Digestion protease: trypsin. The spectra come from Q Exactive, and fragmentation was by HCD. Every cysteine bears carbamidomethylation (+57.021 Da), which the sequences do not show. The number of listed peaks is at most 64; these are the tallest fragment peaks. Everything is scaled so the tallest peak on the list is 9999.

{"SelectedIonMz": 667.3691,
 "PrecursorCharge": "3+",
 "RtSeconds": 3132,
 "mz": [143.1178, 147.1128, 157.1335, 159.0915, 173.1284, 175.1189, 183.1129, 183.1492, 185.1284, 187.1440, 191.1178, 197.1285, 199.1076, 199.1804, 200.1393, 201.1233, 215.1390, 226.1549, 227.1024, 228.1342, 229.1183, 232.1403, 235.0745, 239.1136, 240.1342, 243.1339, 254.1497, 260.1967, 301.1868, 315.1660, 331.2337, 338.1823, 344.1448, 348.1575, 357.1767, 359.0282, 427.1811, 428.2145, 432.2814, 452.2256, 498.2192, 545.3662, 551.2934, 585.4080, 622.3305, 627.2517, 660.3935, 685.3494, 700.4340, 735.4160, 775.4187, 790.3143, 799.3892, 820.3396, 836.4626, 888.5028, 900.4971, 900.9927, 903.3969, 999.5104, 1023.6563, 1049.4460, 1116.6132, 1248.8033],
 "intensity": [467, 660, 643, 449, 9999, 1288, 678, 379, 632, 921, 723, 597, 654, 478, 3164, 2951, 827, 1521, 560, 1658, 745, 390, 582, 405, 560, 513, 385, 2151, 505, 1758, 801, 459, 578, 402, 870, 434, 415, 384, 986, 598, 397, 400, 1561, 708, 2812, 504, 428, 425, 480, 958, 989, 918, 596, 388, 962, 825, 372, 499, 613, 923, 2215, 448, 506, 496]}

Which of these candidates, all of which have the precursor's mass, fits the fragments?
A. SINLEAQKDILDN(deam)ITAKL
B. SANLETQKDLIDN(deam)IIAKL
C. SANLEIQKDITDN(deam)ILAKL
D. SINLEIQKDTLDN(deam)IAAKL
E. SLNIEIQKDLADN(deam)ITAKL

Answer: A
In terms of matched b and y ions, the counts are 12 for A, 2 for B, 5 for C, 5 for D and 9 for E.

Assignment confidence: 0.99
Assigned peaks:
| m/z | ion |
|---|---|
| 173.1284 | a2 |
| 201.1233 | b2 |
| 260.1967 | y2 |
| 315.1660 | b3 |
| 775.4187 | y7 |
| 432.2814 | y4 |
| 999.5104 | b9 |
| 357.1767 | NLE internal |
| 888.5028 | y8 |
| 331.2337 | y3 |
| 183.1129 | b2-H2O |
| 344.1448 | LDN(deam) internal |
| 1116.6132 | y10 |
| 301.1868 | TAK internal |
| 900.9927 | y16²⁺ M+1 |
| 660.3935 | y6 |
| 545.3662 | y5 |
| 428.2145 | NLEA internal |
| 900.4971 | y16²⁺ |